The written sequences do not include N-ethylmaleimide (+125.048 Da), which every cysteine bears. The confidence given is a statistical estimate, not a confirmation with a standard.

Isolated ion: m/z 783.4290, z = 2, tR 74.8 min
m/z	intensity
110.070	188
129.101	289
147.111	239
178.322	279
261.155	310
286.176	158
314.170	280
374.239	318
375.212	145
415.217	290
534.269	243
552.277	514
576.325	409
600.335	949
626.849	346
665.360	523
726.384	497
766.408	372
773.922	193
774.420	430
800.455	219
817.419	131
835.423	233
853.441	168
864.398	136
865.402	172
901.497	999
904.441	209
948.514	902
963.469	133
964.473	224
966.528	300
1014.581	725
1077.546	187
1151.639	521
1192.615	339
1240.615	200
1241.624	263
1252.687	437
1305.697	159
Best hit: (ac)-SAITHLTSLPELNK (99%)
Modifications: acetylation on the N-terminus; Molecular formula: C69H116N18O23; Calculated mass: 1564.8461 Da; Precursor mass error: -1.7 ppm; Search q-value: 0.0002; Residues the ladder does not order: S1-I3, P10-E11
Interpreted peaks:
901.497,y8
600.335,y5
948.514,b9-H2O
1014.581,y9
665.360,b6
1151.639,y10
552.277,b5
1252.687,y11
774.420,precursor-H2O++
576.325,y10++
766.408,b7
626.849,y11++
1192.615,b11
374.239,y3
261.155,y2
966.528,b9
415.217,b4
129.101,y1-H2O
314.170,b3
534.269,b5-H2O
147.111,y1
835.423,b8-H2O
800.455,y7
110.070,imm(H)
853.441,b8
1305.697,b12
286.176,a3

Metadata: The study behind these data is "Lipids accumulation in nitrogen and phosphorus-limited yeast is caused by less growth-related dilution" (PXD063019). Species in the dataset: Yarrowia lipolytica and Rhodotorula toruloides. The sample: strain: IFO0880; material: cells; method: label-free data-dependent acquisition, Orbitrap Fusion Lumos. The protease used was trypsin. The fragments were produced by HCD.